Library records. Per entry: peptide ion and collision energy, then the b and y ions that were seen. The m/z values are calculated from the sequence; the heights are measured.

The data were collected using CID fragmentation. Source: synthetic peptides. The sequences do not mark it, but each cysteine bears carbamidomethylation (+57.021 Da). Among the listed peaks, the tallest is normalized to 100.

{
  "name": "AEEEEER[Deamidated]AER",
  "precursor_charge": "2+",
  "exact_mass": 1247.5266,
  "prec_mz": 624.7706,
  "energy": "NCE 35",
  "mz": [175.119, 201.087, 304.162, 330.130, 331.167, 375.199, 395.688, 459.172, 460.209, 473.193, 524.731, 532.284, 537.715, 588.215, 589.252, 661.326, 717.257, 790.369, 874.342, 919.412, 945.380, 1048.454, 1074.422],
  "intensity": [3, 18, 30, 12, 5, 47, 3, 11, 3, 3, 35, 40, 12, 34, 100, 40, 25, 31, 18, 26, 20, 33, 29],
  "label": ["y1", "b2", "y2", "b3", "y5++", "y3", "y6++", "b4", "y7++", "b8++", "y8++", "y4", "b9++", "b5", "y9++", "y5", "b6", "y6", "b7", "y7", "b8", "y8", "b9"]
}

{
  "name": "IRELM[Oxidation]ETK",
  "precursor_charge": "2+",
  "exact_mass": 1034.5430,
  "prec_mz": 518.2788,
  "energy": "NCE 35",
  "mz": [147.113, 248.160, 262.623, 270.192, 330.181, 377.203, 394.702, 399.235, 445.226, 461.737, 512.319, 637.323, 659.354, 766.365, 788.397, 889.445],
  "intensity": [2, 60, 1, 3, 3, 3, 3, 17, 11, 6, 12, 13, 15, 8, 100, 36],
  "label": ["y1", "y2", "y4++", "b2", "b5++", "y3", "b6++", "b3", "b7++", "y7++", "b4", "y5", "b5", "y6", "b6", "b7"]
}

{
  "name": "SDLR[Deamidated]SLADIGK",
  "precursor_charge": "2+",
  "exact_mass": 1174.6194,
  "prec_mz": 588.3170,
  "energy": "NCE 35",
  "mz": [203.066, 204.134, 316.150, 317.218, 372.698, 430.211, 432.245, 473.235, 487.287, 503.282, 515.264, 560.267, 616.366, 673.352, 703.398, 744.389, 859.416, 860.484, 972.500, 973.568, 1029.521],
  "intensity": [3, 15, 15, 16, 1, 14, 33, 25, 40, 39, 2, 17, 20, 7, 100, 10, 10, 23, 20, 7, 3],
  "label": ["b2", "y2", "b3", "y3", "b7++", "b8++", "y4", "b4", "y9++", "y5", "b10++", "b5", "y6", "b6", "y7", "b7", "b8", "y8", "b9", "y9", "b10"]
}

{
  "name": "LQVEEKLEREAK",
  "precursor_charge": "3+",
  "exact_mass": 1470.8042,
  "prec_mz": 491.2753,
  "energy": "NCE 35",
  "mz": [218.150, 242.150, 341.218, 373.214, 437.261, 470.261, 485.266, 501.783, 503.294, 566.304, 615.838, 627.838, 632.336, 663.357, 679.867, 745.420],
  "intensity": [4, 16, 2, 2, 8, 5, 9, 6, 1, 23, 100, 7, 1, 5, 22, 1],
  "label": ["y2", "b2", "b3", "y6++", "y7++", "b4", "b8++", "y8++", "y4", "y9++", "y10++", "b10++", "y5", "b11++", "y11++", "y6"]
}

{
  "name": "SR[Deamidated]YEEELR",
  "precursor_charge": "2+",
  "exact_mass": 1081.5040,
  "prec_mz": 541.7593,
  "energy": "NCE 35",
  "mz": [175.119, 245.124, 288.203, 408.188, 417.246, 419.701, 498.243, 546.288, 666.273, 675.331, 795.316, 838.394, 908.400],
  "intensity": [4, 14, 10, 11, 7, 16, 2, 4, 2, 27, 2, 100, 3],
  "label": ["y1", "b2", "y2", "b3", "y3", "y6++", "y7++", "y4", "b5", "y5", "b6", "y6", "b7"]
}

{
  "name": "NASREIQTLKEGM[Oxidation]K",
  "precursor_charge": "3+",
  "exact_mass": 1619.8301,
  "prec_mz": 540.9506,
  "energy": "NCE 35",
  "mz": [186.087, 215.114, 240.610, 273.119, 279.635, 294.148, 304.657, 336.177, 351.170, 361.199, 400.206, 411.723, 429.220, 450.730, 475.752, 480.212, 532.294, 558.263, 571.320, 596.816, 608.307, 635.841, 664.352, 671.347, 674.866, 718.382, 721.391, 737.870, 753.901, 799.406, 822.439, 900.453, 950.498, 1013.537, 1141.632],
  "intensity": [9, 1, 1, 2, 2, 2, 6, 5, 19, 12, 12, 14, 4, 16, 10, 38, 36, 29, 1, 3, 58, 33, 9, 35, 5, 100, 30, 13, 26, 24, 39, 21, 4, 32, 1],
  "label": ["b2", "b4++", "y4++", "b3", "b5++", "y2", "y5++", "b6++", "y3", "y6++", "b7++", "y7++", "b4", "b8++", "y8++", "y4", "y9++", "b5", "b10++", "y10++", "y5", "b11++", "b12++", "b6", "y11++", "y12++", "y6", "b13++", "y13++", "b7", "y7", "b8", "y8", "b9", "b10"]
}

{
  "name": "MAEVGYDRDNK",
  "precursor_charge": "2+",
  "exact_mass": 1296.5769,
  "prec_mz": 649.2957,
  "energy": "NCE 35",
  "mz": [203.085, 261.156, 332.127, 376.183, 405.691, 431.196, 434.201, 483.736, 488.217, 519.221, 532.284, 548.257, 576.243, 583.775, 766.308, 810.374, 867.396, 922.409, 966.464, 1037.436, 1095.506, 1151.479, 1166.544],
  "intensity": [8, 40, 23, 2, 2, 9, 1, 10, 1, 5, 37, 12, 3, 7, 12, 9, 59, 3, 37, 100, 3, 10, 2],
  "label": ["b2", "y2", "b3", "y3", "y6++", "b4", "y7++", "y8++", "b5", "b9++", "y4", "y9++", "b10++", "y10++", "b7", "y6", "y7", "b8", "y8", "b9", "y9", "b10", "y10"]
}